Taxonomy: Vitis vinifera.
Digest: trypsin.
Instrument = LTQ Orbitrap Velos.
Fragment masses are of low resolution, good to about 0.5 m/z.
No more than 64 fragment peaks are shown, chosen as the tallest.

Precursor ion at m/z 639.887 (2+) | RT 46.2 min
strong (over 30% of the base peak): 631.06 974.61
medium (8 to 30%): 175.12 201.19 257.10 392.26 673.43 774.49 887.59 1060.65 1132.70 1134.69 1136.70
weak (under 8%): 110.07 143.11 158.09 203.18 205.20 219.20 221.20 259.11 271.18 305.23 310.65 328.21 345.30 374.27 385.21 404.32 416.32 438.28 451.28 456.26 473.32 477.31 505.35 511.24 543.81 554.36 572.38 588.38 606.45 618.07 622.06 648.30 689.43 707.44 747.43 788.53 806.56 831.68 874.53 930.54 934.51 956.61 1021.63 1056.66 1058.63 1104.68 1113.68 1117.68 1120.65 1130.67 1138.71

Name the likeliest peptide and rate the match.
1) [iTRAQ8plex]-SLTTVQGLR - 99%

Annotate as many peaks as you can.
b7-NH3 974.61, prec-H2O^2 631.06, y8 887.59, y7 774.49, y1 175.12, b1 392.26, y6 673.43, y4 473.32, y5-H2O 554.36, b4 707.44, b2 505.35, b5 806.56, b3 606.45, y1-NH3 158.09, y4-NH3 456.26, b4-H2O 689.43, y5 572.38, b5-H2O 788.53, y3 345.30, b3-H2O 588.38, b8 1104.68, a2 477.31, b6 934.51, y2-NH3 271.18